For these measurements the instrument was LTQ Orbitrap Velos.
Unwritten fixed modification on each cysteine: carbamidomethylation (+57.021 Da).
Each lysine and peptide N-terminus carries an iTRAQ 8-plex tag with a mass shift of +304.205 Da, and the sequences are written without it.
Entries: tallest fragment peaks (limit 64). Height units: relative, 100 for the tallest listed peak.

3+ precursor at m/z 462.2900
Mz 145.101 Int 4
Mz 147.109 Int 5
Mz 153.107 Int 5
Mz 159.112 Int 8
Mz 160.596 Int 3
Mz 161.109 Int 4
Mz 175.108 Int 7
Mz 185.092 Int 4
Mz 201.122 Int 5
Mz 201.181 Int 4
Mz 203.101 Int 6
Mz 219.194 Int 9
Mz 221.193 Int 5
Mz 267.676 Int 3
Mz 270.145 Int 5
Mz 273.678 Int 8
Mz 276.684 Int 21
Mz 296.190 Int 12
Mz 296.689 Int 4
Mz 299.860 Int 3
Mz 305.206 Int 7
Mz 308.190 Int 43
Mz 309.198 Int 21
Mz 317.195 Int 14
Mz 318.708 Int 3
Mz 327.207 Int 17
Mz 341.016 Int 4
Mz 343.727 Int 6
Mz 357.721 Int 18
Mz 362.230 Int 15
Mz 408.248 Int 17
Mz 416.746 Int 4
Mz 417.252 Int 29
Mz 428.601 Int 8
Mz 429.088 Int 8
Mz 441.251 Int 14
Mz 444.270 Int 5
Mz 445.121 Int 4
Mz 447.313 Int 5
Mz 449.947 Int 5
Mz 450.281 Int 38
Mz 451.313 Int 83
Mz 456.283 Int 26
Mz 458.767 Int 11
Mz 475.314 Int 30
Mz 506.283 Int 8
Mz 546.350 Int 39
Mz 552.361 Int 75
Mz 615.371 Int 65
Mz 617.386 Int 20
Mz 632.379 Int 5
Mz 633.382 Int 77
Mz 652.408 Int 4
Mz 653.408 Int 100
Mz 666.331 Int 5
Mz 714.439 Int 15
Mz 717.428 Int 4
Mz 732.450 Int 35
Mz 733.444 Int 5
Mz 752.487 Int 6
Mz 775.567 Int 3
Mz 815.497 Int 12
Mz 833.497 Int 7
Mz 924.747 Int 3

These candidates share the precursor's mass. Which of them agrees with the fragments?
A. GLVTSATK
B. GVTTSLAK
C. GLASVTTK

C, that is, GLASVTTK. Count the b and y ions that match: 6 for A, 2 for B and 11 for C.

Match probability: 99%
Ions assigned: 451.313 [y1], 552.361 [y2], 276.684 [y2^2], 653.408 [y3], 327.207 [y3^2], 362.230 [b1], 475.314 [b2], 546.350 [b3], 633.382 [b4], 732.450 [b5], 833.497 [b6], 267.676 [y2-H2O^2], 615.371 [b4-H2O], 714.439 [b5-H2O], 456.283 [p-H2O^3], 175.108 [internal TT-CO], 185.092 [internal TT-H2O], 201.122 [internal VT], 203.101 [internal TT], 305.206 [tag ion], 733.444 [b5 iso1]